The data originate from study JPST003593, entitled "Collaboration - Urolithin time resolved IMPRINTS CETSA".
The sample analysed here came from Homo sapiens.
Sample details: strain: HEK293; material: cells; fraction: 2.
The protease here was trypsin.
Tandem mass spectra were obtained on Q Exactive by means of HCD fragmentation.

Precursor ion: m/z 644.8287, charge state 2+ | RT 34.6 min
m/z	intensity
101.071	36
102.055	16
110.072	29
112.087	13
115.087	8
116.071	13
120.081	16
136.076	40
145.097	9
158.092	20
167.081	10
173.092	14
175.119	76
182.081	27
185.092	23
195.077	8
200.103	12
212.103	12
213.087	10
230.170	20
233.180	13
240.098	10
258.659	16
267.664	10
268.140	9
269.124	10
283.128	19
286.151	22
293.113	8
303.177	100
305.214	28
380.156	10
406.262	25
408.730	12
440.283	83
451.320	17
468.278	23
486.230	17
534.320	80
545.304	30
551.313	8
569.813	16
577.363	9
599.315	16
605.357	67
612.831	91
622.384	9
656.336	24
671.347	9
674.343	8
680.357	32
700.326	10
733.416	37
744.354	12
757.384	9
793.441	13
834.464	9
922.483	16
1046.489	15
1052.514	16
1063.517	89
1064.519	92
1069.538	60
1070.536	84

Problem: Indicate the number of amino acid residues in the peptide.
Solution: It has 7 residues.

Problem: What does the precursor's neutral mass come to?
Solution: Applying (m/z − 1.00728) × 2 yields 1287.643 Da.

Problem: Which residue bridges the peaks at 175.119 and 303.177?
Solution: Here the gap is 128.058, a match for glutamine (Q) with its residue mass of 128.059.

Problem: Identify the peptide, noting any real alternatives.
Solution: [+304.2071]-YM[+15.9949]ELEQR 98%

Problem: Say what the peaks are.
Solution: Imm-Q at 101.071; Imm-E at 102.055; Imm-R-NH3 at 112.087; Imm-Y at 136.076; y1-NH3 at 158.092; y1 at 175.119; y2-NH3 at 286.151; y2 at 303.177; whole tag at 305.214; a1 at 440.283; b1 at 468.278; y4 at 545.304; b2-CH4SO at 551.313; p-CH4SO++ at 612.831; y5-H2O at 656.336; y5 at 674.343; b3-CH4SO at 680.357; b3 at 744.354; y6-CH4SO at 757.384; b4-CH4SO at 793.441; b5-CH4SO at 922.483

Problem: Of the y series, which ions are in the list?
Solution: y1, y2, y4 and y5.

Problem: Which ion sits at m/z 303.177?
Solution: m/z 303.177, ion y2, the last 2 residues (QR), charge 1+.

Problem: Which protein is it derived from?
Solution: Cytospin-A (SPECC1L, Q69YQ0), residues 488 to 494.

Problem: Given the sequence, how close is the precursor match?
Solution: m/z calculated: 644.8300. Resulting error: -2.0 ppm.